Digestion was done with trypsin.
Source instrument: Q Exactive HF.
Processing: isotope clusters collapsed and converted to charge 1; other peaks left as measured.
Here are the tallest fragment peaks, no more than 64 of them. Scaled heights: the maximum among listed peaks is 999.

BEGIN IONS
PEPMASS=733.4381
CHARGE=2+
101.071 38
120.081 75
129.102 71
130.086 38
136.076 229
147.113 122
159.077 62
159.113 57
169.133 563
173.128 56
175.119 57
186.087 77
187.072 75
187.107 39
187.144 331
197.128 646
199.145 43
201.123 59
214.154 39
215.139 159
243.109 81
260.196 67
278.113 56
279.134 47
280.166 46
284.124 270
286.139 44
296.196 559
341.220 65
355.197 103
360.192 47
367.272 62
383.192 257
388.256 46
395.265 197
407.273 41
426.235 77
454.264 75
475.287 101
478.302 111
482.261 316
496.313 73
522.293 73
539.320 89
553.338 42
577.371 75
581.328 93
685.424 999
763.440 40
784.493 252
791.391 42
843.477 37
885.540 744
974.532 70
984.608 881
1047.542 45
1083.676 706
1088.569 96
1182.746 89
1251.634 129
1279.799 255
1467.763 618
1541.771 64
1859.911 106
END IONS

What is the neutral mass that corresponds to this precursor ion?
The calculation (m/z − 1.00728) × 2 returns 1464.862 Da.

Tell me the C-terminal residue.
The residue is lysine (K).

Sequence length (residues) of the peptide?
14 residues long.

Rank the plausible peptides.
GEPVVVTVPLSQIK (high)

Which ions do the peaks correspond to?
y1	147.113
y2	260.196
y3	388.256
y4	475.287
y6	685.424
y7	784.493
y8	885.540
y9	984.608
y10	1083.676
y11	1182.746
y12	1279.799
b2	187.072
b3	284.124
b4	383.192
b5	482.261
b6	581.328
y1-H2O	129.102
y1-NH3	130.086
b8-H2O	763.440
a2	159.077
a4	355.197
a5	454.264
a6	553.338
int PV-CO	169.133
int VT-CO	173.128
int PV	197.128
int VV	199.145
int VT	201.123
int PVV	296.196
int PVVV	395.265
int PLSQ	426.235
int PVVVT	496.313
int PLSQI	539.320
Imm-Q	101.071

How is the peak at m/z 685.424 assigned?
m/z 685.424, ion y6, the last 6 residues (PLSQIK), charge 1+.

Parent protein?
DExH-box ATP-dependent RNA helicase DExH9 (MTR4, Q9XIF2), residues 671 to 684 (other genes whose proteins hold it: 1).